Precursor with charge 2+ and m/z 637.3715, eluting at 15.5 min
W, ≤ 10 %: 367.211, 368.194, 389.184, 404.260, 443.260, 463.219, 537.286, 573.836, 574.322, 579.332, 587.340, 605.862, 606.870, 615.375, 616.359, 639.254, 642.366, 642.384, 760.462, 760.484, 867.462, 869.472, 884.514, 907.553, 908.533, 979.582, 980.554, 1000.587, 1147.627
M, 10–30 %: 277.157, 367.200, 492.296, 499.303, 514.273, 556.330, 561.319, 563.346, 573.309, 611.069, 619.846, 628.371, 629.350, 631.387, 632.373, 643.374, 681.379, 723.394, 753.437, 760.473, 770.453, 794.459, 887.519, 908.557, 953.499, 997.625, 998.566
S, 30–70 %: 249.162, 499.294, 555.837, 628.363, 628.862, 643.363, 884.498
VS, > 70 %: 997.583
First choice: YLLNKKFYGK
Confidence in the match: confident, 99%
Mods: none
Chemical formula: C63H96N14O14
Calculated mass: 1272.7230 Da
Precursor mass error: +4.2 ppm
Cleavages seen: 7 of 9
Protein: Ras GTPase-activating-like protein IQGAP2 (Iqgap2, Q3UQ44)
Location: 1566-1575
Species: Mus musculus
Observed mass: 1272.728 Da
Residues the ladder does not order: Y8-K10
Interpreted peaks:
- 249.162: a2
- 277.157: b2
- 367.200: y3
- 499.294: y8^2
- 514.273: y4
- 555.837: y9^2
- 628.363: p-H2O^2
- 628.862: p-NH3^2
- 632.373: b5
- 642.366: y5
- 753.437: y6-NH3
- 760.473: b6
- 770.453: y6
- 867.462: y7-NH3
- 884.498: y7
- 907.553: b7
- 908.557: b7 iso1
- 980.554: y8-NH3
- 997.583: y8

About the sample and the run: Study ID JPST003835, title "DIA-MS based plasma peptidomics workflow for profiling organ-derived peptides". The sample derives from Mus musculus. Sample conditions: material: liver; extract: endogenous peptide extract. These are peptides measured without any protease digest. What were the spectra measured on? timsTOF HT.